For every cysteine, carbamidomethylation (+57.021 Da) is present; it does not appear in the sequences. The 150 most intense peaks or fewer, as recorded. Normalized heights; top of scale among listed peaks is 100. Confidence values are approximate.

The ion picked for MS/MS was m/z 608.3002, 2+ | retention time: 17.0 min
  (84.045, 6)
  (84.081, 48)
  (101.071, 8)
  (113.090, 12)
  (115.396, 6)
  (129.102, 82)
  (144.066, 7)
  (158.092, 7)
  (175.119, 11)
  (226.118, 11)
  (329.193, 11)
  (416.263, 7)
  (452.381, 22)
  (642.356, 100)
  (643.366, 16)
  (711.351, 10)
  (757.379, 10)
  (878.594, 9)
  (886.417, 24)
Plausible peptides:
#1 SNKEDPEQLR 0.99
Elemental formula: C49H82N16O20
Theoretical neutral mass: 1214.5891 Da
Bonds covered: 5 of 9
Protein's organism: Homo sapiens
Observed mass: 1214.586 Da
Annotation:
84.045,immonium E-H2O
84.081,immonium K-NH3
101.071,immonium Q
158.092,y(1)-NH3
175.119,y(1)
416.263,y(3)
642.356,y(5)
757.379,y(6)
886.417,y(7)

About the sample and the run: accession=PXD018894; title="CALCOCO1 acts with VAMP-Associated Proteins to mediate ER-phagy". The biological material was derived from Homo sapiens. Sample details: strain: Flp-In T-REx HEK293; material: cell lysate; genotype: stable expression of EGFP-CALCOCO1; treatment: bait: EGFP-CALCOCO1; extract: GFP immunoprecipitate. The digestion used trypsin. Fragmentation was carried out by HCD, with Q Exactive as the instrument.